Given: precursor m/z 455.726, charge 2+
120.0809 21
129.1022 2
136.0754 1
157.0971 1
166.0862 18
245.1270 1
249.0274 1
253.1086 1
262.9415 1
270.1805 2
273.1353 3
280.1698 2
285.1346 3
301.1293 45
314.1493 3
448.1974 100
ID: YHFPSLF, probability 45%
Measured neutral mass: 909.437 Da
Ion assignments: 120.08 (imm. F), 136.08 (imm. Y), 166.09 (y1), 245.13 (int(FP)), 273.14 (a2), 285.13 (int(HF)), 301.13 (b2), 448.20 (b3)

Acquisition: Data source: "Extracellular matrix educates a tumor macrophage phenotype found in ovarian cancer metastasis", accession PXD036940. In terms of species, the sample is from Homo sapiens. The proteins had been digested by trypsin. The spectra were recorded on Q Exactive.